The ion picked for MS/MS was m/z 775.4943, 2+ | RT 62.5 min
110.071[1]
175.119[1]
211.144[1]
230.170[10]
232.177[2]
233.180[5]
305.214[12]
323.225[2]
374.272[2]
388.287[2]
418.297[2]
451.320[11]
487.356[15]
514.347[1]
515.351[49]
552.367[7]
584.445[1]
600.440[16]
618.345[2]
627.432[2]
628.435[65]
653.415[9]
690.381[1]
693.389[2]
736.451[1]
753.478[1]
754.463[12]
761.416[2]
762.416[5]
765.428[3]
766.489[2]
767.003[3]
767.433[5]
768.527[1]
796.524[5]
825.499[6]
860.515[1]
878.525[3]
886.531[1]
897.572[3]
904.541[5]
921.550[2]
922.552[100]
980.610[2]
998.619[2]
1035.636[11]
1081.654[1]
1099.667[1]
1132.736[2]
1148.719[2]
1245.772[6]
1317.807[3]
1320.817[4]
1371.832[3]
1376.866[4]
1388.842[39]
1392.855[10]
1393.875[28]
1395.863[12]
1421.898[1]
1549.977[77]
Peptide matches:
1) (tmtpro)-PLLPATTTK(tmtpro)	0.99
Modified residues: a TMTpro tag on the N-terminus and a TMTpro tag on K9; Calculated mass: 1548.9736 Da; Precursor error: +0.3 ppm; Bond coverage: 8 of 8
Fragment matches: y1 at 451.320 | y2 at 552.367 | y3 at 653.415 | y4 at 754.463 | y5 at 825.499 | y6 at 922.552 | y7 at 1035.636 | y8 at 1148.719 | b2 at 515.351 | b3 at 628.435 | b5 at 796.524 | b6 at 897.572 | b7 at 998.619 | b8 at 1099.667 | y4-H2O at 736.451 | y6-H2O at 904.541 | b7-H2O at 980.610 | b8-H2O at 1081.654 | a1 at 374.272 | a2 at 487.356 | a3 at 600.440 | a5 at 768.527 | parent-H2O++ at 766.489 | parent at 1549.977 | int. LP at 211.144 | cleaved tag at 305.214

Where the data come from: Sample from Rattus norvegicus. The sample: material: hippocampus; time: young adult (8 weeks old at start); tmt mix: ethanol gavage and water gavage rats; fraction: 20. Proteolysis was carried out with trypsin. MS instrument: Q Exactive HF.